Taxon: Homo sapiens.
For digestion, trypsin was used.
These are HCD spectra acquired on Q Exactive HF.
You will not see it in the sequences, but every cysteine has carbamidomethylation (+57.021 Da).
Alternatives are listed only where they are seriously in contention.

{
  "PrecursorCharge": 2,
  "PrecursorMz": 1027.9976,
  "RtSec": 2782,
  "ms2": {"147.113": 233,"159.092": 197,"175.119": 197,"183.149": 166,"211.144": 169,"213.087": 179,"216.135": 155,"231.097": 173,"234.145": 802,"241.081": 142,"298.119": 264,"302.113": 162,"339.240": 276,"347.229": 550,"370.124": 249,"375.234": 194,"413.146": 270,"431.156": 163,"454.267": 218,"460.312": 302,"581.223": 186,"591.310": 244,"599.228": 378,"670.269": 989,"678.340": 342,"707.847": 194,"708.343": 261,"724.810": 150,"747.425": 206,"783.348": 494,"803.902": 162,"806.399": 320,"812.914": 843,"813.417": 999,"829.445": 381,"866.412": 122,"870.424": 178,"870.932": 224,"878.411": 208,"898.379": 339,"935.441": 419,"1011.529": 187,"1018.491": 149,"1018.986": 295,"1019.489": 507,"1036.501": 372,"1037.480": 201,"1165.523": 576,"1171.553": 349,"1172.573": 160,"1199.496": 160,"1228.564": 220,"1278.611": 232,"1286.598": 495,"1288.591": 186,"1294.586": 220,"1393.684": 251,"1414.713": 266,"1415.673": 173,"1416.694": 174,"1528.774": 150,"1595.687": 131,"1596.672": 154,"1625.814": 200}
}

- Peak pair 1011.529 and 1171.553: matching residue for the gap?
  The gap amounts to 160.024; the matching residue is cysteine (C) with carbamidomethylation at residue mass 160.031.

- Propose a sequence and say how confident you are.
  * EWDPLKDCTYGTEIISK 99%

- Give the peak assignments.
  147.11 y1, 159.09 imm. W, 216.14 y2-H2O, 234.15 y2, 298.12 b2-H2O, 339.24 internal PLK, 347.23 y3, 413.15 b3-H2O, 431.16 b3, 454.27 internal DPLK, 460.31 y4, 707.85 y12^2, 708.34 y12^2 M+1, 724.81 b12-H2O^2, 747.43 y7, 803.90 y14-H2O^2, 812.91 y14^2, 813.42 y14^2 M+1, 866.41 b7-H2O, 870.42 y15^2, 870.93 y15^2 M+1, 1011.53 y9, 1018.99 precursor-H2O^2, 1019.49 precursor-NH3^2, 1171.55 y10, 1286.60 y11, 1595.69 b13

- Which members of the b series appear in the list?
  b3 and b13.

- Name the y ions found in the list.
  y1, y2, y3, y4, y7, y9, y10, y11, y12, y14 and y15.